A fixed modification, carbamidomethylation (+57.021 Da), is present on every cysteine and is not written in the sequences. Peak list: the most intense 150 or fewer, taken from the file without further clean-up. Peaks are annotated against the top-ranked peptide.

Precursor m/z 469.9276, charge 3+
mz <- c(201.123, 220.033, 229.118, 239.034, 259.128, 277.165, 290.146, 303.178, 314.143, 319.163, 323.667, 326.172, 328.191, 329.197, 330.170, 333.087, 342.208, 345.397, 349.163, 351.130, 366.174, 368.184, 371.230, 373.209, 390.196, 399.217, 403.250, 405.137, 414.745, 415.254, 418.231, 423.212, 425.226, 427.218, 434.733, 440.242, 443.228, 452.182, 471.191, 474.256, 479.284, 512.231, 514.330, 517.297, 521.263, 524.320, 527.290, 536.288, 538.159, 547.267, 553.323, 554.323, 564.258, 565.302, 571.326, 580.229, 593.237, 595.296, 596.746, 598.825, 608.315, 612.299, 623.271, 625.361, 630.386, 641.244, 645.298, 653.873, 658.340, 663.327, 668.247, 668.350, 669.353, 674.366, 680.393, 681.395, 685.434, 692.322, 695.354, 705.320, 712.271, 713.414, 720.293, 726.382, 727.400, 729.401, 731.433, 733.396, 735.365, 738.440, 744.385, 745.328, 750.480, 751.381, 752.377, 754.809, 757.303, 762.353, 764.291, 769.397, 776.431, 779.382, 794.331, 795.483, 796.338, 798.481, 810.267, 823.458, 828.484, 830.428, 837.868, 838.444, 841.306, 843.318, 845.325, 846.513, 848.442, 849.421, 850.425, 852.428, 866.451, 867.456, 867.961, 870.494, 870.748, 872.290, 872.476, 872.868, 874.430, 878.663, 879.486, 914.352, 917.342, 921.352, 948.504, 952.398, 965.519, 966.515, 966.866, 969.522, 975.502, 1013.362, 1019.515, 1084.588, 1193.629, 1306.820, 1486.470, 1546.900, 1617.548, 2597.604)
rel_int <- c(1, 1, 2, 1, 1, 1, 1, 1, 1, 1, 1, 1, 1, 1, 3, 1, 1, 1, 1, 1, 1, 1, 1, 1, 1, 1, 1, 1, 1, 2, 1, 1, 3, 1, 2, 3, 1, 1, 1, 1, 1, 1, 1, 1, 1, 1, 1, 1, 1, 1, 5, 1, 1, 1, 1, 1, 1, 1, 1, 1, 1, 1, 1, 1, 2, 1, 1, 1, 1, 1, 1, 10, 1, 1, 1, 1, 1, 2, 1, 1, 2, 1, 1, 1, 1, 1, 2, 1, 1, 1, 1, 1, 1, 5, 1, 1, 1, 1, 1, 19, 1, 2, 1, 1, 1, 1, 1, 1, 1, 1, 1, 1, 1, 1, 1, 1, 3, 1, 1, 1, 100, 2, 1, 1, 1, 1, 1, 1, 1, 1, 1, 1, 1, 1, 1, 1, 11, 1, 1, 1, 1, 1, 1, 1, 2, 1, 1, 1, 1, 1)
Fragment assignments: 303.178 = y2 +QR | 440.242 = y3 +H | 553.323 = y4 +I | 277.165 = y4^2 | 668.350 = y5 +D | 769.397 = y6 +T | 866.451 = y7 +P | 965.519 = y8 +V | 1193.629 = y10 +DL | 330.170 = b3 +TLD | 423.212 = y3-NH3 | 751.381 = y6-H2O | 848.442 = y7-H2O | 849.421 = y7-NH3 | 474.256 = y8-H2O^2 | 201.123 = internal LD-CO | 229.118 = internal LD | 427.218 = internal PTDI | 554.323 = y4 M+1 | 669.353 = y5 M+1 | 867.456 = y7 M+1 | 966.515 = y8 M+1
Matches: {"TLDLVPTDIHQR": "confident, 99%"}
Chemical formula: C61H102N18O20
Monoisotopic mass: 1406.7518 Da
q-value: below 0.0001

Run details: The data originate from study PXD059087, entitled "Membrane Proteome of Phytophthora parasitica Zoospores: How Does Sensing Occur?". Taxonomy: Phytophthora nicotianae. The protease here was trypsin. The instrument used was timsTOF Pro.